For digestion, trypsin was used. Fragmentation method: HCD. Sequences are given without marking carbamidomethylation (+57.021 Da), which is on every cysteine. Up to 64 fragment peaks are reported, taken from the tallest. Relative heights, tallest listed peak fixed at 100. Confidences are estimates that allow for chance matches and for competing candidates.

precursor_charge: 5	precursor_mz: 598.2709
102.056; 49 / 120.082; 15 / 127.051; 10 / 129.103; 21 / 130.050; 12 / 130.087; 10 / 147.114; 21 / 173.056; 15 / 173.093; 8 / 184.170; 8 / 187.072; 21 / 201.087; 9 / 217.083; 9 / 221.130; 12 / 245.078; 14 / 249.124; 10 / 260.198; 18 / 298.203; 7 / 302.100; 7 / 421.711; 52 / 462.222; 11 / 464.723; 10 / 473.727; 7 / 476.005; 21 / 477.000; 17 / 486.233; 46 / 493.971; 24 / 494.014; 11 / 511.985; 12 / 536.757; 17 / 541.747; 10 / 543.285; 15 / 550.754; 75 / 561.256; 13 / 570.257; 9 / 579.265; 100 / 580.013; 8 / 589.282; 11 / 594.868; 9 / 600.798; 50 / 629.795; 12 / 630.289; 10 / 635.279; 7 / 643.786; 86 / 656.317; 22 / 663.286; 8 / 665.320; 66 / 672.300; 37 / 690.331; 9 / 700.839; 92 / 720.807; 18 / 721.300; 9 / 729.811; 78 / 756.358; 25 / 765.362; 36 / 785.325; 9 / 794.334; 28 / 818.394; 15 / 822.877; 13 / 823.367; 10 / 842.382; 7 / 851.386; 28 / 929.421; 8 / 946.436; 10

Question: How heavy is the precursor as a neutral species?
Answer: With 1.00728 as the proton mass, (m/z − 1.00728) × 5 = 2986.318 Da.

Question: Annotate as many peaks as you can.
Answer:
  147.114 y1 +K
  260.198 y2 +L
  543.285 y9^2
  600.798 y10^2 +D
  665.320 y11^2 +E
  700.839 y12^2 +A
  765.362 y13^2 +E
  822.877 y14^2 +D
  851.386 y15^2 +G
  421.711 b7^2
  486.233 b8^2 +E
  550.754 b9^2 +E
  579.265 b10^2 +G
  643.786 b11^2 +E
  672.300 b12^2 +G
  729.811 b13^2 +D
  794.334 b14^2 +E
  129.103 y1-H2O
  130.087 y1-NH3
  656.317 y11-H2O^2
  756.358 y13-H2O^2
  842.382 y15-H2O^2
  541.747 b9-H2O^2
  570.257 b10-H2O^2
  635.279 b11-NH3^2
  720.807 b13-H2O^2
  721.300 b13-NH3^2
  785.325 b14-H2O^2
  594.868 parent-NH3^5
  173.056 internal GD
  173.093 internal EA-CO
  187.072 internal EG
  201.087 internal EA
  217.083 internal DE-CO
  245.078 internal DE
  302.100 internal EGD
  102.056 imm E

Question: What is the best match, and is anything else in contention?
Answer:
1) RVREEGDEEGEGDEAEDEEQRGPELK (0.99)